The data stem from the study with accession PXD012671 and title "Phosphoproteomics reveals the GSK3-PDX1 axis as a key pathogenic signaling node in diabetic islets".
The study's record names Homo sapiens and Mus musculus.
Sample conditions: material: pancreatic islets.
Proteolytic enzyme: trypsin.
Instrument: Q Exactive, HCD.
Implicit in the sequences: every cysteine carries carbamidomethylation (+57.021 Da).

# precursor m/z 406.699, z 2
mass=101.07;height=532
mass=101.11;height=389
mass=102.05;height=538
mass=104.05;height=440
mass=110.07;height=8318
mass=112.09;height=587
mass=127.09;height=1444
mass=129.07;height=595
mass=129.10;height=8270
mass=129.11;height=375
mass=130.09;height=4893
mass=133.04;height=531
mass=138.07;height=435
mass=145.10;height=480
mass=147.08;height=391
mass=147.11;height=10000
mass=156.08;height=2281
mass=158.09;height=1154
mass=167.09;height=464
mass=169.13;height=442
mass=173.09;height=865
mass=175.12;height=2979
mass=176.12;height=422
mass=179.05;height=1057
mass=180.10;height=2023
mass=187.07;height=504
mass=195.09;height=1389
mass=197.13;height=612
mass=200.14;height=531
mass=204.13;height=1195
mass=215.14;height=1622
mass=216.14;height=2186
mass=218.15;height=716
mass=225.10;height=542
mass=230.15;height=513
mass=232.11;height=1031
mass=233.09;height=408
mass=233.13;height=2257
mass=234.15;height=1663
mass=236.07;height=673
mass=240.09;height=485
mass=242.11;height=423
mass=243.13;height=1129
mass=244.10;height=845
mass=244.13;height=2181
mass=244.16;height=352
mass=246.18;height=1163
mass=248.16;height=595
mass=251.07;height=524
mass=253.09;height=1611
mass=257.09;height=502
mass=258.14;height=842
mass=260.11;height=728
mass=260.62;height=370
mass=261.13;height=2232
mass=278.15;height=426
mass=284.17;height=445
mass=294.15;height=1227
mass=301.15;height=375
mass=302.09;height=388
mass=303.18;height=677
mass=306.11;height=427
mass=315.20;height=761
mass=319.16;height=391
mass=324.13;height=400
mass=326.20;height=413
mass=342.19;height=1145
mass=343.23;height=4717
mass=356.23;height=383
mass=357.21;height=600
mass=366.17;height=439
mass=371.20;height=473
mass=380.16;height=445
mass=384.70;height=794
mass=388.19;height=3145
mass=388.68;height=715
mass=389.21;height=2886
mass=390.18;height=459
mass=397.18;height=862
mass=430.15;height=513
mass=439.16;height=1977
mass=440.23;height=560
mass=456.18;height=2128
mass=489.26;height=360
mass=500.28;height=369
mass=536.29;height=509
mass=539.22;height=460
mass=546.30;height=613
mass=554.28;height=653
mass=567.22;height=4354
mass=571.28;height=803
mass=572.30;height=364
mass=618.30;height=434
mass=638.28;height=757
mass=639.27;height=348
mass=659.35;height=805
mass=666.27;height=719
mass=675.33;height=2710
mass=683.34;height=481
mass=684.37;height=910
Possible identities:
  HDADVQK [0.80]
  HDADQVK [0.10]
Observed mass: 811.383 Da
Peak assignments (top candidate):
mz,ion
147.11,y1+ +K
489.26,y4+ +DVQ
675.33,y6+ +DA
253.09,b2+ +HD
324.13,b3+ +A
439.16,b4+ +D
129.10,y1-H2O+
130.09,y1-NH3+
258.14,y2-NH3+
356.23,y3-H2O+
357.21,y3-NH3+
260.62,b5-H2O++
225.10,a2+
101.07,immonium Q
101.11,immonium K
110.07,immonium H